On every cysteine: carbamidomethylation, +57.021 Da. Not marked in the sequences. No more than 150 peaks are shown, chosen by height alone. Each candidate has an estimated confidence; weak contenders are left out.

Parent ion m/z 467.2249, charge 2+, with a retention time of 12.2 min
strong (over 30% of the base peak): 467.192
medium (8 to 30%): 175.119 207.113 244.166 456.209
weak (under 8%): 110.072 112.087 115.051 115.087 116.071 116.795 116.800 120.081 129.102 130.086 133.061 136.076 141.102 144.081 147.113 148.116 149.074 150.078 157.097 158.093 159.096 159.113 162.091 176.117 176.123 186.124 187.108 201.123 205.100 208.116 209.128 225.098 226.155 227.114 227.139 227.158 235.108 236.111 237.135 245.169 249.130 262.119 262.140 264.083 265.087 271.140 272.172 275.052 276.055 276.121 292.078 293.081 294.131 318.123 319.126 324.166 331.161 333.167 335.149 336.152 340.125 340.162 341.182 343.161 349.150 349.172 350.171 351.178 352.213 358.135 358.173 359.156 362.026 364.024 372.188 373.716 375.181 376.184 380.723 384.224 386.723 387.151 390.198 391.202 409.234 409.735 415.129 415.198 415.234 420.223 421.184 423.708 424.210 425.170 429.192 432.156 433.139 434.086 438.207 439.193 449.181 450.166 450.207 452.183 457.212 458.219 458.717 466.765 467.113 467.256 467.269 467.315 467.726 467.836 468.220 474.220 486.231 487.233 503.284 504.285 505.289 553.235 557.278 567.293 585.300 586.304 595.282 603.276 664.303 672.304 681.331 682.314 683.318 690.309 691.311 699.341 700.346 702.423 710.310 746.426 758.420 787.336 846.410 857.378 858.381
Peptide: SFNVHSDK
Conf.: almost certain
Other candidates: nothing close
Bond coverage: 7 of 7; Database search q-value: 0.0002; Order taken from the database: none
Fragment annotation:
mz,ion
147.11,y1
262.14,y2
349.17,y3
486.23,y4
585.30,y5
699.34,y6
846.41,y7
423.71,y7^2
235.11,b2
349.15,b3
672.30,b6
787.34,b7
129.10,y1-H2O
130.09,y1-NH3
331.16,y3-H2O
468.22,y4-H2O
567.29,y5-H2O
681.33,y6-H2O
682.31,y6-NH3
415.20,y7-NH3^2
207.11,a2
458.72,p-NH3^2
324.17,int VHS
340.13,int HSD
351.18,int NVH
438.21,int NVHS
439.19,int VHSD
110.07,Imm-H
120.08,Imm-F
148.12,y1 13C
208.12,a2 13C
236.11,b2 13C
424.21,y7^2 13C
487.23,y4 13C
586.30,y5 13C
683.32,y6-NH3 13C
700.35,y6 13C

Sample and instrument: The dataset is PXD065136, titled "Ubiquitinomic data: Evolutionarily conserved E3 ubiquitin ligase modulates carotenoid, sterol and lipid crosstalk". Sample species: Phaffia rhodozyma. Sample details: strain: CBS 6938; genotype: wild type; material: cells; time: 12 h culture; extract: K-ε-GG ubiquitin remnant peptide enrichment. Digestion was done with trypsin. Spectra were acquired by HCD fragmentation; the instrument was Q Exactive HF-X.